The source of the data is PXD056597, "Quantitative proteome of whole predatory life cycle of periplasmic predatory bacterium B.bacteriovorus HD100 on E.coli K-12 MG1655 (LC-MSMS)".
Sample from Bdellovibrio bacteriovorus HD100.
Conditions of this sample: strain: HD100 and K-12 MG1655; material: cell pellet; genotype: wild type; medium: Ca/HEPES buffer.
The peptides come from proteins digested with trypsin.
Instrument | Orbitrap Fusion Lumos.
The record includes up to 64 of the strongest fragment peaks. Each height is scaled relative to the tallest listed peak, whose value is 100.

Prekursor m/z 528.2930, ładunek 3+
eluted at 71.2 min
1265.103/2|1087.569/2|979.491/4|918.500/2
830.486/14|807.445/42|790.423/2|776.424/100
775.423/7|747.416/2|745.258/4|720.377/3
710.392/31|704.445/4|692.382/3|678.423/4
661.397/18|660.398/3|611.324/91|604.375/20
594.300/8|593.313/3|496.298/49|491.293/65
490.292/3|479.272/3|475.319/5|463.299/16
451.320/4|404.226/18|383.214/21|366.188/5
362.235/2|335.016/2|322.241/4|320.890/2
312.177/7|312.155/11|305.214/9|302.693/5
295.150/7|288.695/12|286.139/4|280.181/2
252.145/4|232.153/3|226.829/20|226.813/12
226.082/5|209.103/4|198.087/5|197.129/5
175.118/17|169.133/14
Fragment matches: 175.118 y_1 +R, 312.177 y_2 +H, 383.214 y_3 +A, 496.298 y_4 +L, 611.324 y_5 +D, 710.392 y_6 +V, 807.445 y_7 +P, 404.226 y_7²⁺, 979.491 y_9 +GD, 491.293 b_1 +(tmtpro)-W, 604.375 b_2 +L, 661.397 b_3 +G, 776.424 b_4 +D, 1087.569 b_7 +PVD, 295.150 y_2-NH3, 366.188 y_3-NH3, 479.272 y_4-NH3, 593.313 y_5-H2O, 594.300 y_5-NH3, 692.382 y_6-H2O, 790.423 y_7-NH3, 463.299 a_1, 169.133 int PV-CO, 197.129 int PV, 209.103 int AH, 286.139 int LGD, 312.155 int DPV, 305.214 intact tag
Best match: (tmtpro)-WLGDPVDLAHR - almost certain
Formula: C66[13C]7H112N18[15N]2O19; Error: -1.0 ppm; Stretches of unproven order: none